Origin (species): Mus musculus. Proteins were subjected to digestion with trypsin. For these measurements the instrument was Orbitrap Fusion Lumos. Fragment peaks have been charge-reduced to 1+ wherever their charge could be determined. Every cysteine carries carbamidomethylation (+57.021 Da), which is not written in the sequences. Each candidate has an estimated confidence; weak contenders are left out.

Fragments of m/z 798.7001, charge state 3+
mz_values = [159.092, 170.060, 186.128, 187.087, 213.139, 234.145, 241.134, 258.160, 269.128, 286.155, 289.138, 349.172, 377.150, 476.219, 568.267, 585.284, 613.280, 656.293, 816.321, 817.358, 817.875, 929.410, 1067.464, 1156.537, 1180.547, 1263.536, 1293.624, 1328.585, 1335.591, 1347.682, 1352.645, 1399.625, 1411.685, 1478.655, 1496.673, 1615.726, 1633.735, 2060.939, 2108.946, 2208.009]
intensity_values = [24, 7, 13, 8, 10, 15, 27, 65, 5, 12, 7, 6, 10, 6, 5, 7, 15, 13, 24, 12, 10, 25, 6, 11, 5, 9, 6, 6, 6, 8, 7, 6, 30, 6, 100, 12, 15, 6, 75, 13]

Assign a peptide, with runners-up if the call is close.
WVSSMAVHPAGDNIICGSYDSK
Est. probability: 99%

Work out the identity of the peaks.
234.145 → y2
349.172 → y3
656.293 → y6
816.321 → y7
929.410 → y8
1156.537 → y10
1328.585 → y12
1399.625 → y13
1496.673 → y14
1633.735 → y15
817.358 → y15++
2108.946 → y20
2208.009 → y21
286.155 → b2
1478.655 → y14-H2O
1615.726 → y15-H2O
1335.591 → b13-NH3
258.160 → a2
377.150 → int SSMA
159.092 → imm(W)

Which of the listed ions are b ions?
b2.

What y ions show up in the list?
y2, y3, y6, y7, y8, y10, y12, y13, y14, y15, y20 and y21.

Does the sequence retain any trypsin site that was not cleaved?
Missed cleavages: none.

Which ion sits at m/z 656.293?
You are looking at y6 at m/z 656.293, which corresponds to the last 6 residues (GSYDSK), charge 1+.